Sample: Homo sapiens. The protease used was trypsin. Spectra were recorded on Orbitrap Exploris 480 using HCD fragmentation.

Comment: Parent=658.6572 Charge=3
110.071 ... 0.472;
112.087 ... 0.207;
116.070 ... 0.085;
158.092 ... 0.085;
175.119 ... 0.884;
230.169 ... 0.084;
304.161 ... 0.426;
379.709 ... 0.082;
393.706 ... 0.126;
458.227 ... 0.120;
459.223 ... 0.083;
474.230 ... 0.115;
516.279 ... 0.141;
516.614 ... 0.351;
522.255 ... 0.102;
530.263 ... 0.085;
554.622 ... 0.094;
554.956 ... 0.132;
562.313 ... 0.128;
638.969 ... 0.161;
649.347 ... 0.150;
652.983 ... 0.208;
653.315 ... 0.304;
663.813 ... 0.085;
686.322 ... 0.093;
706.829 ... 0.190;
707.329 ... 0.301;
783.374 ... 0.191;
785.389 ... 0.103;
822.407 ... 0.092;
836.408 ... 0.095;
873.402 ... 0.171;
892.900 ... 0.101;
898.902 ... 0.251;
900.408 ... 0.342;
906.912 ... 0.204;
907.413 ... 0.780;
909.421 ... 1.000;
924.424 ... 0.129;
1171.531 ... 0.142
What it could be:
1. (+304.21)-QESHEQEVNREER: 0.99
Formula: C73[13C]7H129N25[15N]2O31
Theoretical neutral mass: 1972.9523 Da
Bonds covered: 7 of 12
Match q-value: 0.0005
Species: Homo sapiens
Residues whose order the peaks leave open: Q1-E2, E7-E11
What each peak is:
110.071 ... 0.472 (Imm-H);
112.087 ... 0.207 (Imm-R-NH3);
116.070 ... 0.085 (n/a);
158.092 ... 0.085 (y1-NH3);
175.119 ... 0.884 (y1);
230.169 ... 0.084 (n/a);
304.161 ... 0.426 (y2);
379.709 ... 0.082 (n/a);
393.706 ... 0.126 (b4^2);
458.227 ... 0.120 (b5^2);
459.223 ... 0.083 (n/a);
474.230 ... 0.115 (n/a);
516.279 ... 0.141 (n/a);
516.614 ... 0.351 (n/a);
522.255 ... 0.102 (b6^2);
530.263 ... 0.085 (y8^2);
554.622 ... 0.094 (n/a);
554.956 ... 0.132 (n/a);
562.313 ... 0.128 (b2);
638.969 ... 0.161 (n/a);
649.347 ... 0.150 (b3);
652.983 ... 0.208 (p-NH3^3);
653.315 ... 0.304 (p-NH3^3 iso1);
663.813 ... 0.085 (n/a);
686.322 ... 0.093 (y5-NH3);
706.829 ... 0.190 (y11^2);
707.329 ... 0.301 (y11^2 iso1);
783.374 ... 0.191 (n/a);
785.389 ... 0.103 (y6-NH3);
822.407 ... 0.092 (n/a);
836.408 ... 0.095 (n/a);
873.402 ... 0.171 (n/a);
892.900 ... 0.101 (n/a);
898.902 ... 0.251 (n/a);
900.408 ... 0.342 (n/a);
906.912 ... 0.204 (n/a);
907.413 ... 0.780 (n/a);
909.421 ... 1.000 (n/a);
924.424 ... 0.129 (n/a);
1171.531 ... 0.142 (y9-NH3)